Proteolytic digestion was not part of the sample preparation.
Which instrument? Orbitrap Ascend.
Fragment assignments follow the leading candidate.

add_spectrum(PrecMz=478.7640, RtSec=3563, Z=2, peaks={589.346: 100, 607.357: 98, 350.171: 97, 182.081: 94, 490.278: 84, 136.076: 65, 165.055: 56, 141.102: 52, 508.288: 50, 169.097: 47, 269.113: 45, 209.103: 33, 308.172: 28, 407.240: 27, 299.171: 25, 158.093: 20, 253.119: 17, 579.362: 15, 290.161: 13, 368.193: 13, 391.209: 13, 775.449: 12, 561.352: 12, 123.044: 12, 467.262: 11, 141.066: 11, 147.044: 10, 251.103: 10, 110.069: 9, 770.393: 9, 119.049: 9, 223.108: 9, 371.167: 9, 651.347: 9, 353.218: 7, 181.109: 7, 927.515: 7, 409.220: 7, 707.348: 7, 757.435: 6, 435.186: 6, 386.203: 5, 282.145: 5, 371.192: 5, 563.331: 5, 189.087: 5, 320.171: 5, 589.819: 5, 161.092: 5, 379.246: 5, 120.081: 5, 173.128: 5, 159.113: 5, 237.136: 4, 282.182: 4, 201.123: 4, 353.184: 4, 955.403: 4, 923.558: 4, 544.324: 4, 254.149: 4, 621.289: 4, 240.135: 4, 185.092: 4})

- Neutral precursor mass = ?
  Result 955.513 Da; calc: (m/z − 1.00728) × 2.

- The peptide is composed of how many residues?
  9 residues.

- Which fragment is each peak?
  110.07  immonium H
136.08  immonium Y
141.10  internal PA-28
169.10  internal PA
173.13  internal VT-28
181.11  a2
182.08  y1
201.12  internal VT
209.10  b2
253.12  y2
290.16  b3-18
308.17  b3
350.17  y3
379.25  a4
407.24  b4
490.28  b5-18
508.29  b5
579.36  a6
589.35  b6-18
607.36  b6
757.44  b8-18
775.45  b8

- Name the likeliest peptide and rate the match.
  HAVVTVPAY [0.99]

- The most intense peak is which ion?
  The peak at m/z 589.346 is assigned to b6-18, which represents the first 6 residues (HAVVTV), charge 1+ after loss of water.

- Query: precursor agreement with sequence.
  The calculated value is m/z 478.7636, and the resulting error is +0.8 ppm.

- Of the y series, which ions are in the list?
  y1, y2 and y3.

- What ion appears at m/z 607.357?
  That's b6 at m/z 607.357, in other words the first 6 residues (HAVVTV), charge 1+.